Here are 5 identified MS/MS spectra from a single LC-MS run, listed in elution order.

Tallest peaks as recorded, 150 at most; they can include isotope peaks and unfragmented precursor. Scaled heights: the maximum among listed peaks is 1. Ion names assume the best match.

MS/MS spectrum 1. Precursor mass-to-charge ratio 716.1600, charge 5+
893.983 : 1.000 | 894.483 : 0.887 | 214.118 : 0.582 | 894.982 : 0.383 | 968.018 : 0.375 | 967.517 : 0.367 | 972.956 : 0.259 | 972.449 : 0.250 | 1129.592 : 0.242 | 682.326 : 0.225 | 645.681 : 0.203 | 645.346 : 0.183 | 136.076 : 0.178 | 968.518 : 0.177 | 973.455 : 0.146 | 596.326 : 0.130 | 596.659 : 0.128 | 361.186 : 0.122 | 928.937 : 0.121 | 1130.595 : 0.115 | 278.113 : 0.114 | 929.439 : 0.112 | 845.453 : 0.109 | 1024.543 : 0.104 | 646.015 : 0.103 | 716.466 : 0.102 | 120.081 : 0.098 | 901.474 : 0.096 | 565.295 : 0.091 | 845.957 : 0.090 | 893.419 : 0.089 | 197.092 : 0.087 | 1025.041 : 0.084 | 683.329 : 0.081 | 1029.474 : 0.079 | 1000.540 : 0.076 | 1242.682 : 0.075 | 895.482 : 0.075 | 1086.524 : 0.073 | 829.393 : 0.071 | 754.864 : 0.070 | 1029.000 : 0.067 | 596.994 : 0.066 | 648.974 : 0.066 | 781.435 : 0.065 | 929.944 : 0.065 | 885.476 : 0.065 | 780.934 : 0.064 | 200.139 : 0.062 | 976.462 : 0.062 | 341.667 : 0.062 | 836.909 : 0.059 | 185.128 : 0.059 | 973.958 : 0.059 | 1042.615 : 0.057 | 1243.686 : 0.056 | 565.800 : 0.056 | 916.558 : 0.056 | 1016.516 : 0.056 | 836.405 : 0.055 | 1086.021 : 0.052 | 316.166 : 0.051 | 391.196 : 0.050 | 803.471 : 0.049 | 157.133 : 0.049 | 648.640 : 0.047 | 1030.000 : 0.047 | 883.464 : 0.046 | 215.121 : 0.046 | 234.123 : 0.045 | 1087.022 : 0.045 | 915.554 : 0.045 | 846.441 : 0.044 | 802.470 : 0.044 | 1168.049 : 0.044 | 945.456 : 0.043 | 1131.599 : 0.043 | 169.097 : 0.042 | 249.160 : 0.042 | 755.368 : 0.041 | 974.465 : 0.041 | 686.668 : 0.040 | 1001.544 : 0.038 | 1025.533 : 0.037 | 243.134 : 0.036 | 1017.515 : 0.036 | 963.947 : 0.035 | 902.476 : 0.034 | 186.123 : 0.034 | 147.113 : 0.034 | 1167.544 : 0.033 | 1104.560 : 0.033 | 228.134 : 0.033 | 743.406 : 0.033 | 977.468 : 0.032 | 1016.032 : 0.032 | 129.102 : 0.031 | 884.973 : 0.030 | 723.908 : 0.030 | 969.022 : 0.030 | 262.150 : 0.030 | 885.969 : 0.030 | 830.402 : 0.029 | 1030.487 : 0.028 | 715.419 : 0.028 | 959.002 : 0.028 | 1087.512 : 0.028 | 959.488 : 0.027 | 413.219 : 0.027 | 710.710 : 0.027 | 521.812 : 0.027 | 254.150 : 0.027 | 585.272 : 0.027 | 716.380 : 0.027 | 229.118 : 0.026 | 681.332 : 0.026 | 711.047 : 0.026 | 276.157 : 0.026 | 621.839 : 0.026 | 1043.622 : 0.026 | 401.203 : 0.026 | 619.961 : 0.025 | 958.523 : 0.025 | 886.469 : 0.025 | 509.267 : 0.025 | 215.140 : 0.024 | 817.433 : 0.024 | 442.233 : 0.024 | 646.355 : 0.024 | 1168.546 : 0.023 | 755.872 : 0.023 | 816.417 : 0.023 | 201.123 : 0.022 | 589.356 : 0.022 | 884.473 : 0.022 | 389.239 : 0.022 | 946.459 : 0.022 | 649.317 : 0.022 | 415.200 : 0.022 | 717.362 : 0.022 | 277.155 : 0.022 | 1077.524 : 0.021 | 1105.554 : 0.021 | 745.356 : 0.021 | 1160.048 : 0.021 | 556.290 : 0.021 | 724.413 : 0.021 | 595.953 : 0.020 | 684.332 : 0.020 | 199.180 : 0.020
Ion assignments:
- 262.15: y(2) +SR
- 391.20: y(3) +E
- 585.27: y(5) +GH
- 682.33: y(6) +P
- 341.67: y(6)++
- 829.39: y(7) +F
- 415.20: y(7)++
- 976.46: y(8) +F
- 1104.56: y(9) +K
- 681.33: y(11)++ +QE
- 754.86: y(12)++ +F
- 836.41: y(13)++ +Y
- 893.42: y(14)++ +N
- 595.95: y(14)+++
- 928.94: y(15)++ +A
- 972.45: y(16)++ +S
- 648.64: y(16)+++
- 1029.00: y(17)++ +L
- 1086.02: y(18)++ +N
- 1167.54: y(19)++ +Y
- 185.13: b(2) +LA
- 743.41: b(7)
- 901.47: b(9) +GT
- 1000.54: b(10) +V
- 1129.59: b(11) +E
- 565.30: b(11)++
- 1242.68: b(12) +I
- 621.84: b(12)++
- 963.95: y(16)-NH3++
- 883.46: b(9)-H2O
- 442.23: b(9)-H2O++
- 556.29: b(11)-H2O++
- 157.13: a(2)
- 120.08: F immonium
- 136.08: Y immonium
- 565.80: b(11)++ iso1
- 648.97: y(16)+++ iso1
- 683.33: y(6) iso1
- 684.33: y(6) iso2
- 755.37: y(12)++ iso1
- 755.87: y(12)++ iso2
- 830.40: y(7) iso1
- 836.91: y(13)++ iso1
- 884.47: b(9)-H2O iso1
- 902.48: b(9) iso1
- 929.44: y(15)++ iso1
- 929.94: y(15)++ iso2
- 972.96: y(16)++ iso1
- 973.46: y(16)++ iso2
- 973.96: y(16)++ iso3
- 977.47: y(8) iso1
- 1001.54: b(10) iso1
- 1086.52: y(18)++ iso1
- 1087.02: y(18)++ iso2
- 1105.55: y(9) iso1
- 1130.60: b(11) iso1
- 1131.60: b(11) iso2
- 1168.05: y(19)++ iso1
- 1168.55: y(19)++ iso2
- 1243.69: b(12) iso1
Best candidate: LAVSRTDGTVEIYNLSANYFQEKFFPGHESR picked at isotope +1 (90%)

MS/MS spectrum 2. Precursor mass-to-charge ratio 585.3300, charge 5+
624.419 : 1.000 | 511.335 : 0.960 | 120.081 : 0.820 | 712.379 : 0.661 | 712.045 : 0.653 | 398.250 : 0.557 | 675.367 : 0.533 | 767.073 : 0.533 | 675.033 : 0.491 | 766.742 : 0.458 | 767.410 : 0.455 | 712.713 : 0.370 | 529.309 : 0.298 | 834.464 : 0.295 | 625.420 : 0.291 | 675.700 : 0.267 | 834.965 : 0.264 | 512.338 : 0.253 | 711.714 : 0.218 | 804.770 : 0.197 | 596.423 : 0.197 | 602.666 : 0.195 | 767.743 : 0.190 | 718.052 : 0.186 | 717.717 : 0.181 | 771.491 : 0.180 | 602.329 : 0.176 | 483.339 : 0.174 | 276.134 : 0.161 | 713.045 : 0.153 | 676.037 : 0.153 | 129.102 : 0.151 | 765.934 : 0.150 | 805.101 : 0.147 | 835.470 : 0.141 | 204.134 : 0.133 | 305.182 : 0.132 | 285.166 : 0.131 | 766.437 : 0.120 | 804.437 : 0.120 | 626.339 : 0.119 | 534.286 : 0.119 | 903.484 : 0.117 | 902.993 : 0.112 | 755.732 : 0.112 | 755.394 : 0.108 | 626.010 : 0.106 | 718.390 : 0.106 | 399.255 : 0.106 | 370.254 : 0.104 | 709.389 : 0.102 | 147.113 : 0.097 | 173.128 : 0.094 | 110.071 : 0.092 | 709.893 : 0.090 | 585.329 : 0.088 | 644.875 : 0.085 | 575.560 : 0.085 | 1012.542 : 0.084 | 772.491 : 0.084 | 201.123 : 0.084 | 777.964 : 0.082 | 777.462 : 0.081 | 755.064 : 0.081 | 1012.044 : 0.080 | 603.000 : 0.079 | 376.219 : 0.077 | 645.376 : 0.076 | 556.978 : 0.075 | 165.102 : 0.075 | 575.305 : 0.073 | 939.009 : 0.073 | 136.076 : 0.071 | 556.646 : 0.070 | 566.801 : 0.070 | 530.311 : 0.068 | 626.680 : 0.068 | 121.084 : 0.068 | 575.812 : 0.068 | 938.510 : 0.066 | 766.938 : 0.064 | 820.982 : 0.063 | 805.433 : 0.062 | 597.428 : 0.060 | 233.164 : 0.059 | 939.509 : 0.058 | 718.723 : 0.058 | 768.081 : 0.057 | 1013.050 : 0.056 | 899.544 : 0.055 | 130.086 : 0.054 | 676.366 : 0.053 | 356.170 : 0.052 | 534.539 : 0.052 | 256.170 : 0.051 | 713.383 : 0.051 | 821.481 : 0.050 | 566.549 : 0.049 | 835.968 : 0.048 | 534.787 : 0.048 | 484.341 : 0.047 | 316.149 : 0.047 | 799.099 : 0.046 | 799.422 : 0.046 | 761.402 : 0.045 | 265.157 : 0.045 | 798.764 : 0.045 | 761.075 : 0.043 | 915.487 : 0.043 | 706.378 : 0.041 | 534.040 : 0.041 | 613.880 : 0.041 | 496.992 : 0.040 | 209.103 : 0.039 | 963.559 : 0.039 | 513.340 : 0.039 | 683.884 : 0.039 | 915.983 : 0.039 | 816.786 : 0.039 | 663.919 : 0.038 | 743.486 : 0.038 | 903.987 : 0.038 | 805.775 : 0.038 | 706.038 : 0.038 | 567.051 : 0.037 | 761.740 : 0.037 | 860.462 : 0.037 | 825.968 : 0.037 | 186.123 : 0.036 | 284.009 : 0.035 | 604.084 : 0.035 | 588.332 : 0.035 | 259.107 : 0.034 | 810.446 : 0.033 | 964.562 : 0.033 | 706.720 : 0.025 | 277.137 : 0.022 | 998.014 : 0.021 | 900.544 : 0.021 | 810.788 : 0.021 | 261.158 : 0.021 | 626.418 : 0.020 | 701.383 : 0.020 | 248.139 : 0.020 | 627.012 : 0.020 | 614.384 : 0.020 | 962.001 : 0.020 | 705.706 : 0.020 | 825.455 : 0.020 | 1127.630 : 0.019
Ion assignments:
- 147.11: y(1) +K
- 204.13: y(2) +G
- 305.18: y(3) +T
- 376.22: y(4) +A
- 588.33: y(11)++
- 644.88: y(12)++ +L
- 709.39: y(13)++ +E
- 765.93: y(14)++ +L
- 834.46: y(15)++ +H
- 556.65: y(15)+++
- 902.99: y(16)++ +H
- 602.33: y(16)+++
- 938.51: y(17)++ +A
- 626.01: y(17)+++
- 1012.04: y(18)++ +F
- 675.03: y(18)+++
- 717.72: y(19)+++ +Q
- 766.74: y(20)+++ +F
- 804.44: y(21)+++ +L
- 285.17: b(2) +RQ
- 398.25: b(3) +L
- 511.34: b(4) +L
- 256.17: b(4)++
- 624.42: b(5) +L
- 771.49: b(6) +F
- 899.54: b(7) +Q
- 129.10: y(1)-H2O
- 130.09: y(1)-NH3
- 186.12: y(2)-H2O
- 825.46: y(15)-H2O++
- 370.25: a(3)
- 483.34: a(4)
- 596.42: a(5)
- 743.49: a(6)
- 173.13: TV-CO internal
- 201.12: TV internal
- 209.10: AH internal
- 233.16: LF-CO internal
- 248.14: FQ-CO internal
- 261.16: LF internal
- 276.13: FQ internal
- 356.17: FAH internal
- 110.07: H immonium
- 120.08: F immonium
- 121.08: F immonium iso1
- 277.14: FQ internal iso1
- 399.26: b(3) iso1
- 484.34: a(4) iso1
- 512.34: b(4) iso1
- 513.34: b(4) iso2
- 556.98: y(15)+++ iso1
- 597.43: a(5) iso1
- 602.67: y(16)+++ iso1
- 603.00: y(16)+++ iso2
- 625.42: b(5) iso1
- 626.34: y(17)+++ iso1
- 626.42: b(5) iso2
- 645.38: y(12)++ iso1
- 675.37: y(18)+++ iso1
- 675.70: y(18)+++ iso2
- 676.04: y(18)+++ iso3
- 709.89: y(13)++ iso1
- 718.05: y(19)+++ iso1
- 718.39: y(19)+++ iso2
- 718.72: y(19)+++ iso3
- 766.44: y(14)++ iso1
- 766.94: y(14)++ iso2
- 767.07: y(20)+++ iso1
- 767.41: y(20)+++ iso2
- 767.74: y(20)+++ iso3
- 772.49: b(6) iso1
- 804.77: y(21)+++ iso1
- 805.10: y(21)+++ iso2
- 805.43: y(21)+++ iso3
- 834.97: y(15)++ iso1
- 835.47: y(15)++ iso2
- 835.97: y(15)++ iso3
- 900.54: b(7) iso1
- 939.01: y(17)++ iso1
- 939.51: y(17)++ iso2
- 1012.54: y(18)++ iso1
- 1013.05: y(18)++ iso2
Best candidate: RQLLLFQFAHHLELWRLGSTVATGK picked at isotope +1 (90%)

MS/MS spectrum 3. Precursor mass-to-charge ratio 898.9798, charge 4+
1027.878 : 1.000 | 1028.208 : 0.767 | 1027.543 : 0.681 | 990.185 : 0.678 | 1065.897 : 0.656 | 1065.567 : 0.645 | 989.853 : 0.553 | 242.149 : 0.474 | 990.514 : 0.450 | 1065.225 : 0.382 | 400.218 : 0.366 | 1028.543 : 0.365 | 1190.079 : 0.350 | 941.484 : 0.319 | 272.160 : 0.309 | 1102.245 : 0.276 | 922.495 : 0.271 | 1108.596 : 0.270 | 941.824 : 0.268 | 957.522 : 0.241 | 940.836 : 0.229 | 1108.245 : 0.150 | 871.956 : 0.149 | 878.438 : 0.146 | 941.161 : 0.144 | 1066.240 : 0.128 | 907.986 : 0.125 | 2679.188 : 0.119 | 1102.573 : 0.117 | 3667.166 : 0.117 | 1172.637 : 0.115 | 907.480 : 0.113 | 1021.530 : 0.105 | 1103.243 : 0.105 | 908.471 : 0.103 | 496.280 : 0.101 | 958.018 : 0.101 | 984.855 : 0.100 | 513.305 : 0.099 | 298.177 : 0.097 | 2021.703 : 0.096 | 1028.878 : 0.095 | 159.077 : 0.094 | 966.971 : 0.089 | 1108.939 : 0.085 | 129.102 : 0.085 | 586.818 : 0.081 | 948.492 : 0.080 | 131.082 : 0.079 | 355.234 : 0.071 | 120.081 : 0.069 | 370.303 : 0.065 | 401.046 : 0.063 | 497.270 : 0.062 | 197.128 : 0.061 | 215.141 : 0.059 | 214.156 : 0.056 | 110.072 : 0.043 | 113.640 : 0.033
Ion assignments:
- 922.50: y(9)
- 1172.64: y(11) +HI
- 586.82: y(11)++
- 871.96: y(17)++
- 907.48: y(18)++ +A
- 940.84: y(27)+++
- 989.85: y(28)+++ +F
- 1027.54: y(29)+++ +L
- 1065.23: y(30)+++ +I
- 159.08: b(2) +SA
- 272.16: b(3) +L
- 400.22: b(4) +Q
- 513.31: b(5) +I
- 129.10: y(1)-H2O
- 948.49: y(19)-NH3++
- 1021.53: y(20)-H2O++
- 496.28: b(5)-NH3
- 131.08: a(2)
- 214.16: LQ-CO internal
- 242.15: LQ internal
- 355.23: LQI internal
- 110.07: H immonium
- 120.08: F immonium
- 907.99: y(18)++ iso1
- 990.19: y(28)+++ iso1
- 990.51: y(28)+++ iso2
- 1027.88: y(29)+++ iso1
- 1028.21: y(29)+++ iso2
- 1028.54: y(29)+++ iso3
- 1065.57: y(30)+++ iso1
- 1065.90: y(30)+++ iso2
- 1066.24: y(30)+++ iso3
Best candidate: SALQILFSEDSTKLFVASNQGALHIVQLSGGSFK (90%)

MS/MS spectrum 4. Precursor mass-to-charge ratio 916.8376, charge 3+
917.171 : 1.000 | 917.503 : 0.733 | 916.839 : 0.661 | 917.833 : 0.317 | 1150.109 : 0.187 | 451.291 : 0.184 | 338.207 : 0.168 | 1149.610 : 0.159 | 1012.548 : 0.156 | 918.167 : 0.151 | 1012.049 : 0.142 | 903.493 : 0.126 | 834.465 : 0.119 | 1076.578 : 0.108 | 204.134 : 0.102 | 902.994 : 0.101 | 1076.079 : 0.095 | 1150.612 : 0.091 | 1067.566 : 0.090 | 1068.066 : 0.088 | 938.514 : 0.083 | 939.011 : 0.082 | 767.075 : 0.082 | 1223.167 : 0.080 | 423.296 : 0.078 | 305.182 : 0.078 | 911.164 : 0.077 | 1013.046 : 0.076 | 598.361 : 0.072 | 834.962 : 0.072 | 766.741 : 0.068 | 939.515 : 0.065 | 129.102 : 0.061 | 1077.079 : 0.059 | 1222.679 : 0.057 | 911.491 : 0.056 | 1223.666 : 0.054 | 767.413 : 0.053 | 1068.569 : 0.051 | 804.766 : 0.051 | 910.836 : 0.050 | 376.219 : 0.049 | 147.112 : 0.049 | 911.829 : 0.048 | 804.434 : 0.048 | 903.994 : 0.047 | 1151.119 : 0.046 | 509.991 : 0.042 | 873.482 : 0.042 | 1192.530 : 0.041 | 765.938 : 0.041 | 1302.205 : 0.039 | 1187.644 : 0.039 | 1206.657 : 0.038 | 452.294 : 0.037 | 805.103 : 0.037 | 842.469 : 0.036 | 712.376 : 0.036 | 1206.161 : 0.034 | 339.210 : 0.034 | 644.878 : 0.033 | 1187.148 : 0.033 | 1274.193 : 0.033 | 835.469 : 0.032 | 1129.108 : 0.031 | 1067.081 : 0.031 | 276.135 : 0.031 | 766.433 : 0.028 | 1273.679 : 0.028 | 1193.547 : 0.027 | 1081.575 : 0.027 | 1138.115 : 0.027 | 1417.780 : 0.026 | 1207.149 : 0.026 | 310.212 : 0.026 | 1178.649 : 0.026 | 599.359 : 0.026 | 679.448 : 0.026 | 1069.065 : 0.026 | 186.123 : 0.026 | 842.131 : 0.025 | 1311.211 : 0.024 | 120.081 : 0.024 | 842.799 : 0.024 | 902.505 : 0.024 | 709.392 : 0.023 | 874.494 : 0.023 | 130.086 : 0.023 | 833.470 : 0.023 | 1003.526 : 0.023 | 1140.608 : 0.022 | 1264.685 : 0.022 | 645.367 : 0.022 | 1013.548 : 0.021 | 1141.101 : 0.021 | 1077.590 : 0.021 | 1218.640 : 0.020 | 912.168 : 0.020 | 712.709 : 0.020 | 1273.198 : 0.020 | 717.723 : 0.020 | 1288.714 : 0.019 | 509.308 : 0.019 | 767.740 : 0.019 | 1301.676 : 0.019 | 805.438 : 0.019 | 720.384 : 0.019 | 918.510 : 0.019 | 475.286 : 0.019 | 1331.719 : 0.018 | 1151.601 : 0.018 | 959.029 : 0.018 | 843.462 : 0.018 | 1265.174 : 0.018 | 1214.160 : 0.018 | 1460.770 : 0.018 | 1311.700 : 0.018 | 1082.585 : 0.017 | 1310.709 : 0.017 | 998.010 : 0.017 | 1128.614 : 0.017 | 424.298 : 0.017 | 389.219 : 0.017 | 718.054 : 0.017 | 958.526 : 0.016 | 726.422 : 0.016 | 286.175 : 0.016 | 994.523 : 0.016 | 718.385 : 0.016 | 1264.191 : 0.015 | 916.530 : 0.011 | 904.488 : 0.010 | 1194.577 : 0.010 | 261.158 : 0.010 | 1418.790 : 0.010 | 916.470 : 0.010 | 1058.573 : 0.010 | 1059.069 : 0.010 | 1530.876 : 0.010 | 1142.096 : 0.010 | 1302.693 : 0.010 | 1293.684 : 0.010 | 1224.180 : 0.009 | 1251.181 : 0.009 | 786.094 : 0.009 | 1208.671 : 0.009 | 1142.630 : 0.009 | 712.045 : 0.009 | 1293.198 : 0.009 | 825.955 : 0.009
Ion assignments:
- 147.11: y(1) +K
- 204.13: y(2) +G
- 305.18: y(3) +T
- 376.22: y(4) +A
- 475.29: y(5) +V
- 720.38: y(8) +GST
- 833.47: y(9) +L
- 644.88: y(12)++ +LWR
- 1417.78: y(13) +E
- 709.39: y(13)++
- 1530.88: y(14) +L
- 765.94: y(14)++
- 834.47: y(15)++ +H
- 902.99: y(16)++ +H
- 938.51: y(17)++ +A
- 1012.05: y(18)++ +F
- 1076.08: y(19)++ +Q
- 1149.61: y(20)++ +F
- 1206.16: y(21)++ +L
- 804.43: y(21)+++
- 842.13: y(22)+++ +L
- 338.21: b(3) +[-17.0265]-QLL
- 451.29: b(4) +L
- 598.36: b(5) +F
- 726.42: b(6) +Q
- 873.48: b(7) +F
- 1081.58: b(9) +AH
- 1218.64: b(10) +H
- 1331.72: b(11) +L
- 1460.77: b(12) +E
- 958.53: b(15)++ +LWR
- 1187.15: b(20)++
- 1222.68: b(21)++ +A
- 1273.20: b(22)++ +T
- 129.10: y(1)-H2O
- 130.09: y(1)-NH3
- 186.12: y(2)-H2O
- 645.37: y(7)-H2O
- 825.96: y(15)-NH3++
- 1003.53: y(18)-NH3++
- 1067.08: y(19)-H2O++
- 1067.57: y(19)-NH3++
- 1140.61: y(20)-H2O++
- 1310.71: y(23)-NH3++
- 1128.61: b(19)-H2O++
- 1129.11: b(19)-NH3++
- 1178.65: b(20)-NH3++
- 1214.16: b(21)-NH3++
- 1264.19: b(22)-H2O++
- 1293.20: b(23)-NH3++
- 310.21: a(3)
- 423.30: a(4)
- 910.84: prec-H2O+++
- 916.84: prec+++
- 261.16: LF internal
- 276.14: FQ internal
- 389.22: LFQ internal
- 120.08: F immonium
- 339.21: b(3) iso1
- 424.30: a(4) iso1
- 452.29: b(4) iso1
- 599.36: b(5) iso1
- 804.77: y(21)+++ iso1
- 805.10: y(21)+++ iso2
- 805.44: y(21)+++ iso3
- 834.96: y(15)++ iso1
- 835.47: y(15)++ iso2
- 842.47: y(22)+++ iso1
- 842.80: y(22)+++ iso2
- 903.49: y(16)++ iso1
- 903.99: y(16)++ iso2
- 911.16: prec-H2O+++ iso1
- 911.49: prec-H2O+++ iso2
- 911.83: prec-H2O+++ iso3
- 917.17: prec+++ iso1
- 917.50: prec+++ iso2
- 917.83: prec+++ iso3
- 939.01: y(17)++ iso1
- 939.52: y(17)++ iso2
- 959.03: b(15)++ iso1
- 1012.55: y(18)++ iso1
- 1013.05: y(18)++ iso2
- 1013.55: y(18)++ iso3
- 1068.07: y(19)-NH3++ iso1
- 1068.57: y(19)-NH3++ iso2
- 1069.07: y(19)-NH3++ iso3
- 1076.58: y(19)++ iso1
- 1077.08: y(19)++ iso2
- 1077.59: y(19)++ iso3
- 1082.59: b(9) iso1
- 1141.10: y(20)-H2O++ iso1
- 1150.11: y(20)++ iso1
- 1150.61: y(20)++ iso2
- 1151.12: y(20)++ iso3
- 1187.64: b(20)++ iso1
- 1206.66: y(21)++ iso1
- 1207.15: y(21)++ iso2
- 1264.69: b(22)-H2O++ iso1
- 1311.21: y(23)-NH3++ iso1
- 1418.79: y(13) iso1
Best candidate: [-17.0265]-QLLLFQFAHHLELWRLGSTVATGK (99%)

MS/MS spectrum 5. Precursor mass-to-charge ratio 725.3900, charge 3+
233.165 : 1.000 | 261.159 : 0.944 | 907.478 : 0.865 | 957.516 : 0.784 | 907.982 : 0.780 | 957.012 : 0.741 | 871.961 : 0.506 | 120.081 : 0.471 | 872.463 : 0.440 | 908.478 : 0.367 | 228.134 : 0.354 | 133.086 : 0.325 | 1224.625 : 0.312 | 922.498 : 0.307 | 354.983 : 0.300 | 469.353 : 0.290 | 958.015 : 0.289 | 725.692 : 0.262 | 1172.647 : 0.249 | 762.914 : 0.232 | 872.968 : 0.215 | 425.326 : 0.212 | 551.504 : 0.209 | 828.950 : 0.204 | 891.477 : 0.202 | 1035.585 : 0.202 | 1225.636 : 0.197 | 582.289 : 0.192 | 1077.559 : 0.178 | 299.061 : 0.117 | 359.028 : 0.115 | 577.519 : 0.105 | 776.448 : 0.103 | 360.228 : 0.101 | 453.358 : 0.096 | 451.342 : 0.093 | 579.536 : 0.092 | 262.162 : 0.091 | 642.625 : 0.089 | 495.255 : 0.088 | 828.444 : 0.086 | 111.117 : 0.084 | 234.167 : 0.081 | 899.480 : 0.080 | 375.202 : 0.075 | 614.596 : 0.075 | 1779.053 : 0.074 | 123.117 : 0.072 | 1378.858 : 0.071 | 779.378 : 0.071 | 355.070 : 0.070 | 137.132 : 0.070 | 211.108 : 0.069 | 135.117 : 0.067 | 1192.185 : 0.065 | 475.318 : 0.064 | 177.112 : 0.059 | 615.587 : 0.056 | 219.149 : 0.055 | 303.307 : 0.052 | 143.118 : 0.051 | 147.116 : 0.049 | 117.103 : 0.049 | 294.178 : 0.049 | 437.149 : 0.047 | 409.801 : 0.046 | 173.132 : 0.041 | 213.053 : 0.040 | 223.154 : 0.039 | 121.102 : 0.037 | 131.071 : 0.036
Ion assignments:
- 294.18: y(2) +FK
- 495.26: y(5) +GGS
- 582.29: y(6) +S
- 922.50: y(9) +VQL
- 1035.59: y(10) +I
- 1172.65: y(11) +H
- 828.44: y(16)++
- 871.96: y(17)++ +S
- 907.48: y(18)++ +A
- 957.01: y(19)++ +V
- 261.16: b(2) +LF
- 360.23: b(3) +V
- 211.11: y(4)-NH3++
- 762.91: y(15)-NH3++
- 233.17: a(2)
- 228.13: VQ internal
- 120.08: F immonium
- 234.17: a(2) iso1
- 262.16: b(2) iso1
- 828.95: y(16)++ iso1
- 872.46: y(17)++ iso1
- 872.97: y(17)++ iso2
- 907.98: y(18)++ iso1
- 908.48: y(18)++ iso2
- 957.52: y(19)++ iso1
- 958.02: y(19)++ iso2
Best candidate: LFVASNQGALHIVQLSGGSFK picked at isotope +1 (90%)

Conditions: Origin (species): Homo sapiens. Protein digestion was performed with trypsin. Fragmentation type: HCD.